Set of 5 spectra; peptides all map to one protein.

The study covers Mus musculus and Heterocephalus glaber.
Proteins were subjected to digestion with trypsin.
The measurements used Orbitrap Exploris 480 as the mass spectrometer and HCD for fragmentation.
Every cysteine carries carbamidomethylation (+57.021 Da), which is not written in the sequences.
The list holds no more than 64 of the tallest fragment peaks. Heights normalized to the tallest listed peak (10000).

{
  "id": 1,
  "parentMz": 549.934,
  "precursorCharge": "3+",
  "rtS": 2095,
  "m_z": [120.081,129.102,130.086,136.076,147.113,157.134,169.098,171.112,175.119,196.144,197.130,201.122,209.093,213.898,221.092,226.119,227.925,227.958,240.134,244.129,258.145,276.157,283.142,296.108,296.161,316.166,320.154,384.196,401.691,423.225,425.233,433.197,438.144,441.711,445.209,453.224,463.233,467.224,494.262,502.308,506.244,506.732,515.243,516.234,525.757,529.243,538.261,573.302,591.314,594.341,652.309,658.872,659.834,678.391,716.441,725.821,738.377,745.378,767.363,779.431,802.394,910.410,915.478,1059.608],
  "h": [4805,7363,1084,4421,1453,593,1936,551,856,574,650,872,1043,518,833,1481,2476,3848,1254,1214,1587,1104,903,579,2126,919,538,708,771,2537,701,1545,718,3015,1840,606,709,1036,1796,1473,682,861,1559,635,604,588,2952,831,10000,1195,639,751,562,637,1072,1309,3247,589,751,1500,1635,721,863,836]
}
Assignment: DKTKNCYFPAFEK [confident]
Ions assigned:
147.113,y1 +K
276.157,y2 +E
423.225,y3 +F
494.262,y4 +A
591.314,y5 +P
296.161,y5++
738.377,y6 +F
652.309,y10++
244.129,b2 +DK
910.410,b7
529.243,b8++ +F
129.102,y1-H2O
130.086,y1-NH3
258.145,y2-H2O
573.302,y5-H2O
226.119,b2-H2O
169.098,int(PA)
316.166,int(FPA)
438.144,int(NCY)
445.209,int(PAFE)
463.233,int(FPAF)
120.081,imm. F
136.076,imm. Y

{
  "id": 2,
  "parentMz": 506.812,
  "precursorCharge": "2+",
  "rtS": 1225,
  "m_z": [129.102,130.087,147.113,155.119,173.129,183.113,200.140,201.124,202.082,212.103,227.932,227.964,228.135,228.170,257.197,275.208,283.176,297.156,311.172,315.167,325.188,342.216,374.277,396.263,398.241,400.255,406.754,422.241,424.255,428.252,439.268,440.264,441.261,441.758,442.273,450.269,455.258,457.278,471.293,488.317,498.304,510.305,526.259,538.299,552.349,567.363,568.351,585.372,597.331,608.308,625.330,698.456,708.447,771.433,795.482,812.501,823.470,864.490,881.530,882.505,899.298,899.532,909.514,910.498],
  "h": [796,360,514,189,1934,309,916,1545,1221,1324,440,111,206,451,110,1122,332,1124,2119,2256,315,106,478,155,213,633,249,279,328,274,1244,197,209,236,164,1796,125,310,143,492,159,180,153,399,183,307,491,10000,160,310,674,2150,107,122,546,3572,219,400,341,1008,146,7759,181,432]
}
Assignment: ISNLPNVKK [confident]
Ions assigned:
147.113,y1 +K
275.208,y2 +K
374.277,y3 +V
488.317,y4 +N
585.372,y5 +P
698.456,y6 +L
812.501,y7 +N
406.754,y7++
899.532,y8 +S
450.269,y8++
201.124,b2 +IS
315.167,b3 +N
428.252,b4 +L
129.102,y1-H2O
130.087,y1-NH3
257.197,y2-H2O
471.293,y4-NH3
568.351,y5-NH3
398.241,y7-NH3++
882.505,y8-NH3
441.261,y8-H2O++
441.758,y8-NH3++
183.113,b2-H2O
297.156,b3-H2O
173.129,a2
400.255,a4
498.304,precursor-NH3++
200.140,int(NL-CO)
202.082,int(SN)
212.103,int(PN)
228.135,int(NL)
228.170,int(VK)
311.172,int(PNV)
325.188,int(NLP)
342.216,int(NVK)
424.255,int(LPNV)
439.268,int(PNVK)

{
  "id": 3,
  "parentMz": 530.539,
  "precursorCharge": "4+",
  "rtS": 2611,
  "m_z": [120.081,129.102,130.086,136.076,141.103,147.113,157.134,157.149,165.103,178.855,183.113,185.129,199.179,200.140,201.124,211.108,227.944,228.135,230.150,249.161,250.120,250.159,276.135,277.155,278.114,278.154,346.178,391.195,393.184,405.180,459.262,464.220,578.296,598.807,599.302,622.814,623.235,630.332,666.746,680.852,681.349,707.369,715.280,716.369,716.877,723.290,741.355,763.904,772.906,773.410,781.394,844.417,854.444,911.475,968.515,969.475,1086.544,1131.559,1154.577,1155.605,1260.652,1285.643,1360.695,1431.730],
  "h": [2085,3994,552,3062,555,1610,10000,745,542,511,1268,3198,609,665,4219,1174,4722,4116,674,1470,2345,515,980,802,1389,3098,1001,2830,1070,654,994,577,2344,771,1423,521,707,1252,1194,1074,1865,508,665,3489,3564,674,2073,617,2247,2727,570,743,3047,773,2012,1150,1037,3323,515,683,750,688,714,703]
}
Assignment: AILNYIATKYNLYGKDMK [confident]
Ions assigned:
147.113,y1 +K
278.154,y2 +M
393.184,y3 +D
578.296,y5 +GK
741.355,y6 +Y
854.444,y7 +L
1131.559,y9 +YN
630.332,y10++ +K
1360.695,y11 +T
680.852,y11++
1431.730,y12 +A
716.369,y12++
772.906,y13++ +I
911.475,y15++ +NY
185.129,b2 +AI
129.102,y1-H2O
130.086,y1-NH3
707.369,y12-H2O++
763.904,y13-H2O++
157.134,a2
200.140,int(LN-CO)
228.135,int(LN)
230.150,int(TK)
249.161,int(YI-CO)
250.120,int(NY-CO)
277.155,int(YI)
278.114,int(NY)
391.195,int(LNY)
136.076,imm. Y
716.877,y12++ M+1
773.410,y13++ M+1

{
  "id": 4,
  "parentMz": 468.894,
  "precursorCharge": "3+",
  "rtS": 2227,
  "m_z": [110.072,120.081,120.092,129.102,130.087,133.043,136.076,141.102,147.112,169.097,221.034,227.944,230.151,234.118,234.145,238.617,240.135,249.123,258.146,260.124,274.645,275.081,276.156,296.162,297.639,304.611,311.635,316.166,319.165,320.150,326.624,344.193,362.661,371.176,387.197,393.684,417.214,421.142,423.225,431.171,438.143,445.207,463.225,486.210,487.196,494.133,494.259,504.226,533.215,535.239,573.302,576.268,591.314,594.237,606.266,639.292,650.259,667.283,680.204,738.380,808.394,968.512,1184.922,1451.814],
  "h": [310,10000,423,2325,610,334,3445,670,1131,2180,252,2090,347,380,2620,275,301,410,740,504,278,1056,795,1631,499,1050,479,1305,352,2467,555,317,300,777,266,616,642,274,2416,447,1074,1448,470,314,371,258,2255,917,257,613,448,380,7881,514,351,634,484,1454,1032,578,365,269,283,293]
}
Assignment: TKNCYFPAFEK [confident]
Ions assigned:
147.112,y1 +K
276.156,y2 +E
423.225,y3 +F
494.259,y4 +A
591.314,y5 +P
296.162,y5++
738.380,y6 +F
230.151,b2 +TK
344.193,b3 +N
504.226,b4 +C
667.283,b5 +Y
129.102,y1-H2O
130.087,y1-NH3
258.146,y2-H2O
573.302,y5-H2O
486.210,b4-H2O
487.196,b4-NH3
650.259,b5-NH3
639.292,a5
463.225,precursor-NH3+++
141.102,int(PA-CO)
169.097,int(PA)
275.081,int(NC)
316.166,int(FPA)
438.143,int(NCY)
445.207,int(PAFE)
120.081,imm. F
133.043,imm. C(cam)
136.076,imm. Y

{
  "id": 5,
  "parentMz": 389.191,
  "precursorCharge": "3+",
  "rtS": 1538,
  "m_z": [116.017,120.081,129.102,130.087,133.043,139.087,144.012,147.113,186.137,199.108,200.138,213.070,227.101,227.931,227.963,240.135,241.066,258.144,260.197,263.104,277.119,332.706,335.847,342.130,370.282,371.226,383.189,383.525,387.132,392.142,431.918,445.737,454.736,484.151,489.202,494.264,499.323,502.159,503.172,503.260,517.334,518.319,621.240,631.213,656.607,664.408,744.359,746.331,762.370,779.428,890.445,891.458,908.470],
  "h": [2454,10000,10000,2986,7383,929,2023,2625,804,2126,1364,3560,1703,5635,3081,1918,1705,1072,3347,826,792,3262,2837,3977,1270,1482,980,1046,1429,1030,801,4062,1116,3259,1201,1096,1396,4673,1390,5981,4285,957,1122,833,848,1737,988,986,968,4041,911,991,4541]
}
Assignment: CPEDFEKLK [confident]
Ions assigned:
147.113,y1 +K
260.197,y2 +L
517.334,y4 +EK
664.408,y5 +F
332.706,y5++
779.428,y6 +D
908.470,y7 +E
454.736,y7++
503.260,y8++ +P
335.847,y8+++
387.132,b3 +CPE
502.159,b4 +D
129.102,y1-H2O
130.087,y1-NH3
370.282,y3-H2O
186.137,y3-NH3++
499.323,y4-H2O
890.445,y7-H2O
891.458,y7-NH3
445.737,y7-H2O++
494.264,y8-H2O++
484.151,b4-H2O
631.213,b5-H2O
133.043,a1
383.189,precursor-H2O+++
199.108,int(PE-CO)
227.101,int(PE)
240.135,int(EK-H2O)
258.144,int(EK)
263.104,int(DF)
277.119,int(FE)
342.130,int(PED)
371.226,int(EKL)
392.142,int(EDF)
746.331,int(PEDFEK)
120.081,imm. F
383.525,precursor-H2O+++ M+1

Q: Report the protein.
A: Glutathione S-transferase (LOC101714852, G5BC72, Heterocephalus glaber).

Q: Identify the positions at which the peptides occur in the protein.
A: CPEDFEKLK (37-45), AILNYIATKYNLYGKDMK (70-87), DKTKNCYFPAFEK (126-138), TKNCYFPAFEK (128-138), ISNLPNVKK (188-196).

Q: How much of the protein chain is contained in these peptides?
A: Covered: 49 of 222 residues = 22%.